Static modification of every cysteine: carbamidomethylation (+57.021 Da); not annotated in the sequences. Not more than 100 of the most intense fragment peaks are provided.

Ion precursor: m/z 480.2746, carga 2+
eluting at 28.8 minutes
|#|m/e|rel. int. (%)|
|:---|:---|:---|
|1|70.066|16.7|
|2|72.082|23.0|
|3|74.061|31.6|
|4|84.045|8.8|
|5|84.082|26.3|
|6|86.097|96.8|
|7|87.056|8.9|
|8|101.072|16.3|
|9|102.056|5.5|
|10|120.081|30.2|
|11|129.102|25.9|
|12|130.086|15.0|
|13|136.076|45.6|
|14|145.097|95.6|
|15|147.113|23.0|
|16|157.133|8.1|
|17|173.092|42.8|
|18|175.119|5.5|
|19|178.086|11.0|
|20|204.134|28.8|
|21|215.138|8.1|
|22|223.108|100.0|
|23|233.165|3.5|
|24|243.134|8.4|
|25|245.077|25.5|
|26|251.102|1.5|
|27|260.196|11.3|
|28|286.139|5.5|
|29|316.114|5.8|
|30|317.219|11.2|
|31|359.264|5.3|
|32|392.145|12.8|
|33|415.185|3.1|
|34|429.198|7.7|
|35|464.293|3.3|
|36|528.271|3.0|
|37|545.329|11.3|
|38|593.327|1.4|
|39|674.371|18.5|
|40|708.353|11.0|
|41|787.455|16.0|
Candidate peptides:
1. TALEADVLK (very high)
Modified residues: none | Molecular formula: C42H74N10O15 | Theoretical neutral mass: 958.5335 Da | Precursor mass error: +1.2 ppm | Intensity explained: 59% | Backbone bonds with an ion: 6 of 8 | Protein: Xaa-Pro dipeptidase (LMXM_34_2350, E9B6B5) | Protein's organism: Leishmania mexicana | Neutral mass: 958.535 Da
Labelled peaks: [(147.11, "y1"), (260.20, "y2"), (359.26, "y3"), (545.33, "y5"), (674.37, "y6"), (787.46, "y7"), (173.09, "b2"), (129.10, "y1-H2O"), (130.09, "y1-NH3"), (74.06, "a1"), (145.10, "a2"), (215.14, "int. LE-CO"), (243.13, "int. LE"), (286.14, "int. ADV"), (316.11, "int. EAD"), (415.19, "int. EADV"), (429.20, "int. LEAD"), (72.08, "imm. V"), (84.05, "imm. E-H2O"), (84.08, "imm. K-NH3"), (86.10, "imm. L/I"), (102.06, "imm. E")]

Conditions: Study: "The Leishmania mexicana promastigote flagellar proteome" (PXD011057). In terms of species, the sample is from Leishmania mexicana MHOM/GT/2001/U1103. Conditions of this sample: run type: fraction series; time: promastigote stage; material: deflagellated cell bodies; extract: detergent-soluble (1% octylglucoside supernatant); fraction: gel slice 3. Peptides were generated by digestion with trypsin. The data come from Q Exactive.